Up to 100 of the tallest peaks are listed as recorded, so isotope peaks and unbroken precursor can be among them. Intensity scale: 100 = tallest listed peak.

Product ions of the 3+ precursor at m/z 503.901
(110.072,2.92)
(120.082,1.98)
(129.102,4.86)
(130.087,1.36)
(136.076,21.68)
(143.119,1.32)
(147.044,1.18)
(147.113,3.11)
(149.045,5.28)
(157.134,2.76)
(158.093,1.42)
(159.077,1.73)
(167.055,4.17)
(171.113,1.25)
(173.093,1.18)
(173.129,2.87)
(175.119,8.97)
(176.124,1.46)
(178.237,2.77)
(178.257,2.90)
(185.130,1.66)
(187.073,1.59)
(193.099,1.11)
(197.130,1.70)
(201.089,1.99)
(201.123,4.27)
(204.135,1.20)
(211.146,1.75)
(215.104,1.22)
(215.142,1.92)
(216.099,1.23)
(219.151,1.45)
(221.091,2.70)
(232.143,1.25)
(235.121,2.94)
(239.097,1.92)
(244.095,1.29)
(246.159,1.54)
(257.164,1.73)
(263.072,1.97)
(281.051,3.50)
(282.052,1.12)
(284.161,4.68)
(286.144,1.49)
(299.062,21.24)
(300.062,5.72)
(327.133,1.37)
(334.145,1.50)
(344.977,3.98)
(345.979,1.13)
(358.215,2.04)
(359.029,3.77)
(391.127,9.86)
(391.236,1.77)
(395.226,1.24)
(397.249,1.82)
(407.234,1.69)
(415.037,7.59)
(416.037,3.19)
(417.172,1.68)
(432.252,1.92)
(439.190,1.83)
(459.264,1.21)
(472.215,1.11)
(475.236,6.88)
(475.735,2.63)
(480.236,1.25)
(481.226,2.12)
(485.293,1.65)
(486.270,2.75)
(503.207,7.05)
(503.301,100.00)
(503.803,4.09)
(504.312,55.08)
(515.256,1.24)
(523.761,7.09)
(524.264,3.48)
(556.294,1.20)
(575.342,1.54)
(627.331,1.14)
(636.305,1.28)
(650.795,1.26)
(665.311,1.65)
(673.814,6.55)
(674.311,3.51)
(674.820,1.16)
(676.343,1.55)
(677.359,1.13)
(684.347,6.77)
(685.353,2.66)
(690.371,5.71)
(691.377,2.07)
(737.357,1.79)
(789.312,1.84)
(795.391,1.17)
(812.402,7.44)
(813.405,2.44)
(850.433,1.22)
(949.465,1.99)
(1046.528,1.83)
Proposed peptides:
* YGENPHQGAAFYR (confidence 99%)
PTMs: none
Formula: C68H92N20O20
Theoretical neutral mass: 1508.6797 Da
Matched intensity: 23%
Cleavages seen: 9 of 12
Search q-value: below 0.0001
Observed mass: 1508.681 Da
Order not shown by the fragments: E3-N4, A10-Y12
Annotated peaks: {"136.076": "Y immonium", "175.119": "y1", "812.402": "y7", "523.761": "y9²⁺", "475.236": "y8²⁺", "684.347": "y6", "673.814": "y12²⁺", "674.311": "y12²⁺ 13C", "524.264": "y9²⁺ 13C", "110.072": "H immonium", "221.091": "b2", "685.353": "y6 13C", "475.735": "y8²⁺ 13C", "813.405": "y7 13C", "949.465": "y8", "120.082": "F immonium", "1046.528": "y9", "665.311": "y12-NH3²⁺", "176.124": "y1 13C", "158.093": "y1-NH3", "636.305": "y11-H2O²⁺", "515.256": "y9-NH3²⁺", "556.294": "y4", "795.391": "y7-NH3", "627.331": "y5", "193.099": "a2"}

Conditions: The specimen is from Moorella thermoacetica ATCC 39073. Conditions of this sample: strain: ATCC 39073. Protein cleavage by trypsin. MS instrument: Orbitrap Fusion Lumos | fragmentation: HCD.